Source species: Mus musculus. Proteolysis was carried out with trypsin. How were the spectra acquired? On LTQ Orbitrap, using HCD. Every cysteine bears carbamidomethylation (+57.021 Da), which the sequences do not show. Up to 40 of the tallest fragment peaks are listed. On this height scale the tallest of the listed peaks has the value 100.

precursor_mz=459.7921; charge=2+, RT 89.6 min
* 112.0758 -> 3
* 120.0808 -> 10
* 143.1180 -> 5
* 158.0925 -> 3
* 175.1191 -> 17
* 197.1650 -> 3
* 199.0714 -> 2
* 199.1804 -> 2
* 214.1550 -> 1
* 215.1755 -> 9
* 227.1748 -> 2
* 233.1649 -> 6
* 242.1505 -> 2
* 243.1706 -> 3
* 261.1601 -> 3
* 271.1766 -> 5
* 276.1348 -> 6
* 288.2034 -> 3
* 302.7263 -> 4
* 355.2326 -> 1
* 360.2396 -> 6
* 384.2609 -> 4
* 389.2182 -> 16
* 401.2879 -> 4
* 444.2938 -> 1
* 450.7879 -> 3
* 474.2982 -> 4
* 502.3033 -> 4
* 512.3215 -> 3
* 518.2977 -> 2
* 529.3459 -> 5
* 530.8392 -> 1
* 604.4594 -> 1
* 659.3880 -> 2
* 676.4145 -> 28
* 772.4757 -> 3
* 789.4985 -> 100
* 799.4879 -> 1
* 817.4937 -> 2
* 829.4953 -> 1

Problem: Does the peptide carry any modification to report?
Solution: Yes, the peptide bears dimethylation on the N-terminus.

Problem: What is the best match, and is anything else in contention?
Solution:
- [+28.0313]-TLFQLLR [strong]

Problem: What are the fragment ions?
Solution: 120.0808 imm. F, 158.0925 y1-NH3, 175.1191 y1, 199.1804 int LL-CO, 214.1550 int QL-CO, 215.1755 a2, 227.1748 int LL, 233.1649 int LF-CO, 242.1505 int QL, 243.1706 b2, 261.1601 int LF, 271.1766 y2-NH3, 276.1348 int FQ, 288.2034 y2, 355.2326 int QLL, 384.2609 y3-NH3, 389.2182 int LFQ, 401.2879 y3, 450.7879 precursor-H2O^2, 502.3033 int LFQL, 512.3215 y4-NH3, 518.2977 b4, 529.3459 y4, 659.3880 y5-NH3, 676.4145 y5, 772.4757 y6-NH3, 789.4985 y6

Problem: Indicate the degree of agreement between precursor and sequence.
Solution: The theoretical m/z is 459.7922, which gives an error of -0.2 ppm.